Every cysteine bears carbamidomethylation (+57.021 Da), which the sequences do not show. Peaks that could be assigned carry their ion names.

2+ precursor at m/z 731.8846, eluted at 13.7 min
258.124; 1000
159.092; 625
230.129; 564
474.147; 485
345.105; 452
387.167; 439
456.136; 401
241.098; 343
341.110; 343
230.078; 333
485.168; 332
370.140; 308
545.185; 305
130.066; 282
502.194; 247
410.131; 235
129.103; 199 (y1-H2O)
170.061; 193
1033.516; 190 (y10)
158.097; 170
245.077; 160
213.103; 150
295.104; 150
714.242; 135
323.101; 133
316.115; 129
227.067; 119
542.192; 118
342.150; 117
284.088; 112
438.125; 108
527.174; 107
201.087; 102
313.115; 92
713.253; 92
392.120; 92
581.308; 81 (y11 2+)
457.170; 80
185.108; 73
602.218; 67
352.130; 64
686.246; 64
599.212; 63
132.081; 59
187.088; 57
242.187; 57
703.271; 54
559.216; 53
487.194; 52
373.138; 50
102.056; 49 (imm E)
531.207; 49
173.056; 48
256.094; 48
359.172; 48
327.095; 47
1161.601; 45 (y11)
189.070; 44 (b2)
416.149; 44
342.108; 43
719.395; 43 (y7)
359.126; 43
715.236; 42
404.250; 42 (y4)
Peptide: GMLKGQESEVTGVK
Estimated probability: 90%
Close rivals: n/a
Elemental formula: C61H107N17O22S
Calculated monoisotopic mass: 1461.7497 Da
Bond coverage: 5 of 13
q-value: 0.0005
Neutral mass: 1461.755 Da
Residues the ladder does not order: G1-M2, G5-E7, S8-V10, T11-K14

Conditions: Cleavage enzyme: trypsin. Acquisition details: instrument Q Exactive, fragmentation HCD.